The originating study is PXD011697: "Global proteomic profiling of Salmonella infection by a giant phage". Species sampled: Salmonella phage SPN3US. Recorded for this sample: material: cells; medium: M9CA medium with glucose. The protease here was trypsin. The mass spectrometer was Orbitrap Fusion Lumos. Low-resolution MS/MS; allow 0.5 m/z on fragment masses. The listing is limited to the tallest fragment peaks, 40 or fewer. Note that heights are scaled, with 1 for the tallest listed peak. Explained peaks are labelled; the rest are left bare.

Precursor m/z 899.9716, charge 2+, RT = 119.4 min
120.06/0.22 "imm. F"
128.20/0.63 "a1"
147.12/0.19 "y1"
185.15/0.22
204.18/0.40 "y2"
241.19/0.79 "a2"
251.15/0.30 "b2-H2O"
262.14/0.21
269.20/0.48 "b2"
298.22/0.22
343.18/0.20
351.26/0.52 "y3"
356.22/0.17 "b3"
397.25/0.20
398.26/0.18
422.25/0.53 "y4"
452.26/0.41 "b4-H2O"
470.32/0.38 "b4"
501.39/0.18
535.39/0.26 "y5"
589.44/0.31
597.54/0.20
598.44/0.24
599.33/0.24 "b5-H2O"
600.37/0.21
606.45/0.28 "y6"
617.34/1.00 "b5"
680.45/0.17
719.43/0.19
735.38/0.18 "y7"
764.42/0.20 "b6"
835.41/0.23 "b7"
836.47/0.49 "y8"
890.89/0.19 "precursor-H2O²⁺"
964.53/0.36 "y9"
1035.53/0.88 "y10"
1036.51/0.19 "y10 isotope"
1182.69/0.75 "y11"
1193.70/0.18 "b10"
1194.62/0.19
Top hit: [Acetyl]-LLSNFFAQTEALAFGK - 90%
Molecular formula: C85H127N19O24; Theoretical neutral mass: 1797.9301 Da; Mass error: -0.8 ppm; Explained intensity: 78%; Bond coverage: 14 of 15; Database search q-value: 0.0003; Neutral mass: 1797.929 Da